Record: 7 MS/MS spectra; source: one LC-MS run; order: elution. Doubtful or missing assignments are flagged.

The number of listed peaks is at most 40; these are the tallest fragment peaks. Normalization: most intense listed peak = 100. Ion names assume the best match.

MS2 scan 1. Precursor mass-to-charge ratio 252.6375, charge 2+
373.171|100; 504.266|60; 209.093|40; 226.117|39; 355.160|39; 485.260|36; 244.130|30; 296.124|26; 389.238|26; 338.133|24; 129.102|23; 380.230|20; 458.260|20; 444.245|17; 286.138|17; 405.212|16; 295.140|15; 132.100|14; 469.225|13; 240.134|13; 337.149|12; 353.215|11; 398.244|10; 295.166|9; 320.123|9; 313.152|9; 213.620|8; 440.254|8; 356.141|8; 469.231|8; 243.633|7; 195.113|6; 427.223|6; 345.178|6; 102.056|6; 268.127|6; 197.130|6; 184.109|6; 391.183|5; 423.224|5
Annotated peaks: none
Top candidate: not identified

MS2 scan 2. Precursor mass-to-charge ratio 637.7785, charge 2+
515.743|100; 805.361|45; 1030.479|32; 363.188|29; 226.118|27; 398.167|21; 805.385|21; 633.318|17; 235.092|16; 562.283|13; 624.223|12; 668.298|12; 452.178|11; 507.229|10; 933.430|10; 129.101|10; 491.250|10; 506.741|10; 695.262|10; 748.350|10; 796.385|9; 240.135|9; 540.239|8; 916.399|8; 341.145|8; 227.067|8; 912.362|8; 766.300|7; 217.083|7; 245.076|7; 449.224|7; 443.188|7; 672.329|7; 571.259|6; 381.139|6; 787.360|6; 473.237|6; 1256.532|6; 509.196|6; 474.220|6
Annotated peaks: 235.09 -> y2+ | 363.19 -> y3+ | 491.25 -> y4+ | 562.28 -> y5+ | 633.32 -> y6+ | 748.35 -> y7+ | 805.36 -> y8+ | 933.43 -> y9+ | 1030.48 -> y10+ | 515.74 -> y10++ | 245.08 -> b2+ | 912.36 -> b9+ | 571.26 -> b11++ | 473.24 -> y4-H2O+ | 474.22 -> y4-NH3+ | 787.36 -> y8-H2O+ | 916.40 -> y9-NH3+ | 506.74 -> y10-H2O++ | 507.23 -> y10-NH3++ | 227.07 -> b2-H2O+ | 452.18 -> b4-H2O+ | 509.20 -> b5-H2O+ | 624.22 -> b6-H2O+ | 695.26 -> b7-H2O+ | 766.30 -> b8-H2O+ | 217.08 -> a2+ | 226.12 -> PQ internal | 341.15 -> DPQ internal | 398.17 -> DPQG internal | 540.24 -> PQGDAA internal
Top candidate: EDPQGDAAQKTD
Confidence: 99%
Alternative assignments: none
Modified residues: none
Monoisotopic mass: 1273.5422 Da

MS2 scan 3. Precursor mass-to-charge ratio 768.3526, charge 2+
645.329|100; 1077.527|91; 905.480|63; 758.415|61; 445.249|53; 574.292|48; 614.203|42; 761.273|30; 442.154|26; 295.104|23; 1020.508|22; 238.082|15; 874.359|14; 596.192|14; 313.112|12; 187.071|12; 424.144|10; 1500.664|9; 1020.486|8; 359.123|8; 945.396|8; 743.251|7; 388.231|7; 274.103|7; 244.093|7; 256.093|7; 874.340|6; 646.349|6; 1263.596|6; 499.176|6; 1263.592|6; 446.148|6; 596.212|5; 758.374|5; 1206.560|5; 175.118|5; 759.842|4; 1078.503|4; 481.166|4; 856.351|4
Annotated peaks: 187.07 -> b2+ | 274.10 -> b3+ | 256.09 -> b3-H2O+ | 313.11 -> b4-H2O+ | 442.15 -> b5-H2O+ | 499.18 -> b6-H2O+ | 614.20 -> b7-H2O+ | 761.27 -> b8-H2O+ | 874.36 -> b9-H2O+ | 945.40 -> b10-H2O+ | 759.84 -> p-NH3++ | 244.09 -> GEG internal | 359.12 -> GEGD internal
Top candidate: ADSGEGDFLAEGGGVR-[-0.9840]
Confidence: 60%
Alternative assignments: none

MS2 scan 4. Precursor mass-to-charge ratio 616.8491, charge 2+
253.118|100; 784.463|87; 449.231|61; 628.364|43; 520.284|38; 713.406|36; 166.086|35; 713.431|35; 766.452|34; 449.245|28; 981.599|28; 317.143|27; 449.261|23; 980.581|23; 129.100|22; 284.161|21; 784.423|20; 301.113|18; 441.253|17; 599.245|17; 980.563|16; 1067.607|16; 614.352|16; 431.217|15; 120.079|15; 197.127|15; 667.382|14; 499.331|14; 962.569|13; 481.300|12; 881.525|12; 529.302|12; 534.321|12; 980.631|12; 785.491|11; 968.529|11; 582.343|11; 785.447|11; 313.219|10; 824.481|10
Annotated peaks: 166.09 -> y1+ | 253.12 -> y2+ | 449.25 -> y4+ | 520.28 -> y5+ | 499.33 -> b5+ | 614.35 -> b6+ | 713.43 -> b7+ | 784.46 -> b8+ | 881.53 -> b9+ | 441.25 -> b9++ | 980.58 -> b10+ | 1067.61 -> b11+ | 534.32 -> b11++ | 766.45 -> b8-H2O+ | 962.57 -> b10-H2O+ | 129.10 -> a2+ | 284.16 -> PVS internal | 120.08 -> imm. F
Top candidate: GVKLTDVAPVSF
Confidence: 95%
Alternative assignments: none
Modified residues: none
Monoisotopic mass: 1231.6812 Da

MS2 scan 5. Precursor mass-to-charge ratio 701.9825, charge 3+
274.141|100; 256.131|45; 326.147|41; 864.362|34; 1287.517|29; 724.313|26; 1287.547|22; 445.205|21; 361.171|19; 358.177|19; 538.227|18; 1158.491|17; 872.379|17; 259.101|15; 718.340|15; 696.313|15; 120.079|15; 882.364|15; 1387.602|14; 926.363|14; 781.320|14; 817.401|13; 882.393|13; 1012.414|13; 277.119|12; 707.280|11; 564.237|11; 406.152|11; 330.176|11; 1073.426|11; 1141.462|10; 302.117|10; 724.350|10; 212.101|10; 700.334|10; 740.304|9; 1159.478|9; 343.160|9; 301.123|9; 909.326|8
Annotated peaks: 274.14 -> y3+ | 361.17 -> y4+ | 718.34 -> y8+ | 817.40 -> y9+ | 212.10 -> b2+ | 326.15 -> b3+ | 538.23 -> b5+ | 724.31 -> b6+ | 781.32 -> b7+ | 882.36 -> b8+ | 1158.49 -> b10+ | 1287.52 -> b11+ | 256.13 -> y3-H2O+ | 343.16 -> y4-H2O+ | 700.33 -> y8-H2O+ | 707.28 -> b6-NH3+ | 864.36 -> b8-H2O+ | 1012.41 -> b9-NH3+ | 1141.46 -> b10-NH3+ | 696.31 -> p-NH3+++ | 259.10 -> SGN internal | 277.12 -> FE internal | 120.08 -> imm. F
Top candidate: PNNPDWGTFEEVSGNVSPGT
Confidence: 99%
Alternative assignments: none
Modified residues: none
Monoisotopic mass: 2102.9181 Da

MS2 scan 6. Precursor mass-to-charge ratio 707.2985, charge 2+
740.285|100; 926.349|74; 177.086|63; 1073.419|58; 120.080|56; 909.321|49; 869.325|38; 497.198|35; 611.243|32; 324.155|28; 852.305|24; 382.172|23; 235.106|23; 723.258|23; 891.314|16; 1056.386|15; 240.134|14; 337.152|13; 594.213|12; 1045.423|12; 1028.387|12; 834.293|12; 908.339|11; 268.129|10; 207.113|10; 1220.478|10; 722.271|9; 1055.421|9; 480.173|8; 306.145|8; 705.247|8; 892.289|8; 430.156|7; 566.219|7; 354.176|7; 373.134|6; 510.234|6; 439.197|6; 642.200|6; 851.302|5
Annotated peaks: 177.09 -> y2+ | 324.16 -> y3+ | 306.15 -> y3-H2O+ | 510.23 -> y5-H2O+ | 268.13 -> b3-NH3+ | 382.17 -> b4-NH3+ | 497.20 -> b5-NH3+ | 611.24 -> b6-NH3+ | 740.29 -> b7-NH3+ | 869.33 -> b8-NH3+ | 926.35 -> b9-NH3+ | 1073.42 -> b10-NH3+ | 1220.48 -> b11-NH3+ | 207.11 -> FS-CO internal | 235.11 -> FS internal | 373.13 -> NEE internal | 430.16 -> NEEG internal | 439.20 -> GFFS internal | 120.08 -> imm. F
Top candidate: QGVNDNEEGFFSA
Confidence: 60%
Alternative assignments: none

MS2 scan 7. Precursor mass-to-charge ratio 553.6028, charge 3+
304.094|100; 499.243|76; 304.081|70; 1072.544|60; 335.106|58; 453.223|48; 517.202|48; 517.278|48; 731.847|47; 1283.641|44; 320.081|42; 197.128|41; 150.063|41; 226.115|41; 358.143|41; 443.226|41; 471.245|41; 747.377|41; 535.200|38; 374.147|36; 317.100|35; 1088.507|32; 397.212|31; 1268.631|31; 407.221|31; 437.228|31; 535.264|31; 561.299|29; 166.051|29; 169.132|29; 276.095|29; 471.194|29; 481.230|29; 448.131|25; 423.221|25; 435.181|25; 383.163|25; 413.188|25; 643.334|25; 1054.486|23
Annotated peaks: 166.05 -> y1+ | 731.85 -> y12++ | 197.13 -> b2+ | 423.22 -> b4+ | 1268.63 -> b11+ | 747.38 -> b13++ | 169.13 -> a2+
Top candidate: VPPEWKALTDMPQM[+15.9949]
Confidence: 85%
Alternative assignments: none
Modified residues: oxidation on M14
Monoisotopic mass: 1657.7844 Da

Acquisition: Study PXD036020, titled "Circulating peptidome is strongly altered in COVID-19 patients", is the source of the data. The specimen is from Homo sapiens. Untargeted peptidomics of human citrate plasma to examine how circulating peptides change with SARS-CoV-2 infection and COVID-19 severity. Plasma from severe and mildly symptomatic hospitalised COVID-19 patients was compared with SARS-CoV-2 negative controls. Experimental condition: material: citrate plasma; extract: peptides (anion exchange enrichment, C18 SPE); clinical group: mild COVID-19. The workflow contained no protease digestion step. These spectra were measured on Q Exactive Plus.